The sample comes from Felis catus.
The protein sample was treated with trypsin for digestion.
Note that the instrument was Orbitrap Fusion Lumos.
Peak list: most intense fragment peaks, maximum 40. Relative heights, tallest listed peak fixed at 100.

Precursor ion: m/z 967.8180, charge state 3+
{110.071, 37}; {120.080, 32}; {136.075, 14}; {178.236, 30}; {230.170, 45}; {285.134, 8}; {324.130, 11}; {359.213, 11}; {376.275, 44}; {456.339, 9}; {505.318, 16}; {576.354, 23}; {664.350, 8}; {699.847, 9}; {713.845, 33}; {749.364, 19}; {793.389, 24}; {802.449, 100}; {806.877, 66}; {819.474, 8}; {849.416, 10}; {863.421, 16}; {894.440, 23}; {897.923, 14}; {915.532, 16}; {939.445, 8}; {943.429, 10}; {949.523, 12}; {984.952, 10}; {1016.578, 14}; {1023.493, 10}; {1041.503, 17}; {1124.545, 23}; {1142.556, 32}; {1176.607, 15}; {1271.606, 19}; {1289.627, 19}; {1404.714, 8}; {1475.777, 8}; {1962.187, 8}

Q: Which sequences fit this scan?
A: (tmt)-EFSAETFTFHADLC(cam)TLPEAEK(tmt)
Estimated confidence: 99%

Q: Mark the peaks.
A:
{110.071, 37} immonium H; {120.080, 32} immonium F; {136.075, 14} ?; {178.236, 30} ?; {230.170, 45} tag ion; {285.134, 8} internal FH; {324.130, 11} internal HAD; {359.213, 11} b1; {376.275, 44} y1; {456.339, 9} ?; {505.318, 16} y2; {576.354, 23} y3; {664.350, 8} b4; {699.847, 9} ?; {713.845, 33} b10^2+; {749.364, 19} b11^2+; {793.389, 24} b5; {802.449, 100} y5; {806.877, 66} b12^2+; {819.474, 8} ?; {849.416, 10} ?; {863.421, 16} b13^2+; {894.440, 23} b6; {897.923, 14} ?; {915.532, 16} y6; {939.445, 8} ?; {943.429, 10} b14^2+; {949.523, 12} ?; {984.952, 10} b15-H2O^2+; {1016.578, 14} y7; {1023.493, 10} b7-H2O; {1041.503, 17} b7; {1124.545, 23} b8-H2O; {1142.556, 32} b8; {1176.607, 15} y8; {1271.606, 19} b9-H2O; {1289.627, 19} b9; {1404.714, 8} y10; {1475.777, 8} ?; {1962.187, 8} ?

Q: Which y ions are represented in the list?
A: y1, y2, y3, y5, y6, y7, y8 and y10.

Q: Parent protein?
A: Albumin (ALB, P49064), residues 525 to 545.

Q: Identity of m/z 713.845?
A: m/z 713.845 is identified as b10^2+, representing the first 10 residues (EFSAETFTFH), charge 2+.